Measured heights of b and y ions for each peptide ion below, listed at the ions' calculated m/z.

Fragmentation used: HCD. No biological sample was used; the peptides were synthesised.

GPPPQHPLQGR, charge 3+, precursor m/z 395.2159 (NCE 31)
(155.081 38.01) "b2"
(175.119 5.88) "y1"
(232.140 3.37) "y2"
(252.134 2.28) "b3"
(285.672 7.84) "y5(2+)"
(354.201 19.62) "y6(2+)"
(360.199 6.52) "y3"
(418.230 3.15) "y7(2+)"
(466.757 42.92) "y8(2+)"
(473.283 7.57) "y4"
(515.283 71.78) "y9(2+)"
(570.336 100.00) "y5"
(707.395 39.43) "y6"
(835.453 11.96) "y7"
(932.506 15.89) "y8"

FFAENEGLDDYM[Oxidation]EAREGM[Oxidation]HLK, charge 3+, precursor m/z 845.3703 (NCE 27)
(147.113 12.16) "y1"
(295.144 75.88) "b2"
(366.181 25.68) "b3"
(495.224 8.96) "b4"
(756.334 11.72) "y12(2+)"
(813.848 32.71) "y13(2+)"
(870.390 11.94) "y14(2+)"
(898.901 88.38) "y15(2+)"
(963.422 25.81) "y16(2+)"
(1020.443 37.96) "y17(2+)"
(1084.965 32.06) "y18(2+)"
(1120.483 100.00) "y19(2+)"
(1194.018 7.85) "y20(2+)"
(1194.499 13.21) "b20(2+)"

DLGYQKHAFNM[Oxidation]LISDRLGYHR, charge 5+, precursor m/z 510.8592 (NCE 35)
(156.593 0.24) "y2(2+)"
(175.119 25.93) "y1"
(229.118 12.82) "b2"
(238.124 0.52) "y3(2+)"
(266.635 0.40) "y4(2+)"
(267.821 0.66) "y6(3+)"
(286.140 5.55) "b3"
(312.178 2.36) "y2"
(323.177 0.42) "y5(2+)"
(335.174 1.17) "y8(3+)"
(372.868 0.62) "y9(3+)"
(392.193 1.01) "b10(3+)"
(401.228 15.33) "y6(2+)"
(421.711 1.44) "b7(2+)"
(441.205 2.82) "b11(3+)"
(449.203 0.92) "b4"
(457.230 1.64) "b8(2+)"
(458.741 3.68) "y7(2+)"
(459.575 0.50) "y11(3+)"
(475.241 1.48) "y3"
(502.257 100.00) "y8(2+)"
(530.764 2.56) "b9(2+)"
(532.263 3.62) "y4"
(558.799 68.41) "y9(2+)"
(570.291 1.92) "y14(3+)"
(587.786 24.91) "b10(2+)"
(615.341 16.19) "y10(2+)"
(615.977 1.89) "y15(3+)"
(645.347 3.41) "y5"
(658.676 0.93) "y16(3+)"
(661.303 6.85) "b11(2+)"
(688.859 1.64) "y11(2+)"
(701.362 0.94) "y17(3+)"
(717.845 1.06) "b12(2+)"
(745.880 1.47) "y12(2+)"
(819.414 0.67) "y13(2+)"
(854.933 0.66) "y14(2+)"
(923.462 1.03) "y15(2+)"

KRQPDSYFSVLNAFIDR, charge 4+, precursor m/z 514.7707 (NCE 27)
(175.119 9.22) "y1"
(202.119 1.70) "y3(2+)"
(275.653 8.23) "y4(2+)"
(285.203 0.74) "b2"
(290.146 13.56) "y2"
(311.171 2.50) "y5(2+)"
(313.174 1.59) "b5(2+)"
(368.193 4.53) "y6(2+)"
(370.517 0.77) "b9(3+)"
(403.230 64.94) "y3"
(424.735 3.19) "y7(2+)"
(438.222 2.78) "b7(2+)"
(441.235 3.05) "b11(3+)"
(479.249 1.64) "b12(3+)"
(502.928 6.05) "b13(3+)"
(511.756 7.70) "b8(2+)"
(550.298 59.77) "y4"
(555.272 32.54) "b9(2+)"
(591.319 12.48) "y10(2+)"
(604.807 100.00) "b10(2+)"
(621.336 33.13) "y5"
(625.342 1.68) "b5"
(661.349 33.47) "b11(2+)"
(712.374 0.80) "b6"
(718.370 32.54) "b12(2+)"
(735.378 39.67) "y6"
(753.889 15.09) "b13(2+)"
(827.423 1.96) "b14(2+)"
(848.462 3.46) "y7"
(1022.505 0.77) "b8"
(1109.537 0.82) "b9"
(1208.606 0.66) "b10"

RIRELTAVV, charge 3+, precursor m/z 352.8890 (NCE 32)
(118.086 78.22) "y1"
(213.650 4.63) "b3(2+)"
(217.155 3.85) "y2"
(270.192 1.88) "b2"
(278.172 23.44) "b4(2+)"
(334.714 10.00) "b5(2+)"
(385.238 97.22) "b6(2+)"
(389.239 3.57) "y4"
(420.756 100.00) "b7(2+)"
(426.294 4.23) "b3"
(470.290 9.42) "b8(2+)"
(769.468 12.95) "b6"
(840.505 21.70) "b7"

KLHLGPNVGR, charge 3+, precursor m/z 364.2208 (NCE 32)
(166.108 1.52) "y3(2+)"
(175.119 33.15) "y1"
(190.126 2.20) "b3(2+)"
(232.140 77.44) "y2"
(242.186 6.60) "b2"
(246.668 2.26) "b4(2+)"
(271.656 33.45) "y5(2+)"
(275.179 6.81) "b5(2+)"
(300.167 3.15) "y6(2+)"
(323.705 4.04) "b6(2+)"
(331.209 66.80) "y3"
(379.245 40.38) "b3"
(380.727 1.29) "b7(2+)"
(425.238 8.80) "y8(2+)"
(445.252 100.00) "y4"
(481.780 1.30) "y9(2+)"
(492.329 3.95) "b4"
(542.305 46.73) "y5"
(549.351 16.31) "b5"
(599.326 56.45) "y6"
(646.404 0.78) "b6"
(712.410 27.08) "y7"
(760.446 4.10) "b7"

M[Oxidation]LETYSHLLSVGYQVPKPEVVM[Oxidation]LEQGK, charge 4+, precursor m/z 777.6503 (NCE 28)
(147.113 32.15) "y1"
(204.134 28.20) "y2"
(261.127 78.12) "b2"
(332.193 20.78) "y3"
(390.169 53.71) "b3"
(439.689 46.44) "b7(2+)"
(461.235 21.25) "y4"
(496.231 43.63) "b8(2+)"
(573.297 31.67) "y10(2+)"
(574.320 19.69) "y5"
(596.289 13.09) "b10(2+)"
(637.345 10.68) "y11(2+)"
(674.334 25.15) "b12(2+)"
(685.871 81.10) "y12(2+)"
(721.355 34.57) "y6"
(735.405 27.83) "y13(2+)"
(763.393 13.71) "b20(3+)"
(799.435 27.95) "y14(2+)"
(818.774 13.59) "y22(3+)"
(820.423 24.79) "y7"
(845.427 14.58) "b22(3+)"
(873.128 16.27) "y23(3+)"
(880.966 24.56) "y15(2+)"
(906.811 27.76) "y24(3+)"
(909.477 100.00) "y16(2+)"
(949.825 45.95) "y25(3+)"
(959.011 31.88) "y17(2+)"
(987.519 39.26) "y26(3+)"
(1002.527 67.97) "y18(2+)"
(1048.534 13.23) "y9"
(1059.069 47.90) "y19(2+)"
(1115.611 24.67) "y20(2+)"
(1144.585 14.88) "b20(2+)"
(1145.587 68.21) "y10"
(1191.571 13.02) "b10"
(1273.682 15.65) "y11"
(1370.735 57.57) "y12"

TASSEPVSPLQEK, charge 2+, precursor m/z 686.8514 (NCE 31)
(147.113 9.73) "y1"
(173.092 34.25) "b2"
(260.124 10.77) "b3"
(276.155 5.40) "y2"
(347.156 3.51) "b4"
(404.214 4.09) "y3"
(449.256 21.53) "y8(2+)"
(476.199 5.83) "b5"
(614.351 30.69) "y5"
(701.383 26.66) "y6"
(800.451 3.68) "y7"
(897.504 100.00) "y8"
(1026.547 6.43) "y9"
(1113.579 8.68) "y10"
(1200.611 12.21) "y11"

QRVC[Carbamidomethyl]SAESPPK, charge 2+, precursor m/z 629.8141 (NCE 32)
(147.113 4.14) "y1"
(244.166 27.59) "y2"
(285.167 4.46) "b2"
(341.218 98.34) "y3"
(416.193 10.02) "b7(2+)"
(428.250 40.53) "y4"
(459.709 10.00) "b8(2+)"
(508.235 7.56) "b9(2+)"
(544.266 4.07) "b4"
(702.335 10.83) "b6"
(831.378 58.64) "b7"
(918.410 100.00) "b8"

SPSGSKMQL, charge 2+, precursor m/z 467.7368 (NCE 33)
(132.102 24.07) "y1"
(185.092 86.28) "b2"
(260.160 12.70) "y2"
(329.146 8.30) "b4"
(391.201 15.09) "y3"
(424.221 57.03) "y8(2+)"
(519.296 11.73) "y4"
(663.349 30.49) "y6"
(750.381 100.00) "y7"

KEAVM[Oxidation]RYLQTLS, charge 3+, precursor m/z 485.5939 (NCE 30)
(106.050 76.07) "y1"
(219.134 10.94) "y2"
(258.145 2.44) "b2"
(447.729 4.53) "b7(2+)"
(504.271 29.64) "b8(2+)"
(568.300 57.42) "b9(2+)"
(618.824 100.00) "b10(2+)"
(675.366 13.76) "b11(2+)"

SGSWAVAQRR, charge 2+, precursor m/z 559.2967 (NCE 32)
(145.061 15.64) "b2"
(175.119 100.00) "y1"
(232.093 17.37) "b3"
(315.196 9.25) "y5(2+)"
(331.220 5.32) "y2"
(350.714 14.18) "y6(2+)"
(418.172 12.67) "b4"
(443.754 33.11) "y7(2+)"
(459.279 6.31) "y3"
(487.270 30.47) "y8(2+)"
(489.209 36.30) "b5"
(515.781 15.64) "y9(2+)"
(530.316 24.55) "y4"
(588.278 9.16) "b6"
(629.384 20.13) "y5"
(700.421 27.12) "y6"
(886.501 7.22) "y7"
(943.474 44.14) "b9"

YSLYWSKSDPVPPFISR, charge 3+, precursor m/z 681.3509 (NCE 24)
(175.119 0.23) "y1"
(251.103 3.59) "b2"
(310.182 3.19) "y5(2+)"
(358.708 100.00) "y6(2+)"
(364.187 3.16) "b3"
(375.235 0.37) "y3"
(456.769 1.79) "y8(2+)"
(522.303 0.83) "y4"
(527.250 2.43) "b4"
(565.761 3.66) "b9(2+)"
(614.288 13.22) "b10(2+)"
(619.356 10.08) "y5"
(621.846 0.88) "y11(2+)"
(663.822 6.82) "b11(2+)"
(665.362 3.52) "y12(2+)"
(712.348 0.94) "b12(2+)"
(713.329 2.02) "b5"
(716.409 60.45) "y6"
(758.401 7.31) "y13(2+)"
(815.477 0.58) "y7"
(839.933 7.94) "y14(2+)"
(896.475 4.48) "y15(2+)"
(912.530 3.41) "y8"
(928.456 0.63) "b7"
(939.991 1.58) "y16(2+)"
(1015.488 0.50) "b8"
(1130.515 6.85) "b9"
(1227.568 2.56) "b10"
(1326.636 18.49) "b11"

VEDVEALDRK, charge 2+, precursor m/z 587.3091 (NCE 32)
(147.113 5.43) "y1"
(229.118 53.47) "b2"
(303.214 31.84) "y2"
(344.145 73.05) "b3"
(366.206 2.34) "y6(2+)"
(415.740 14.05) "y7(2+)"
(418.241 11.80) "y3"
(443.214 8.20) "b4"
(473.254 24.19) "y8(2+)"
(531.325 20.91) "y4"
(537.775 30.49) "y9(2+)"
(572.256 1.97) "b5"
(602.362 57.37) "y5"
(731.405 83.15) "y6"
(830.473 32.06) "y7"
(871.404 1.41) "b8"
(945.500 100.00) "y8"
(1027.505 1.66) "b9"
(1074.543 26.05) "y9"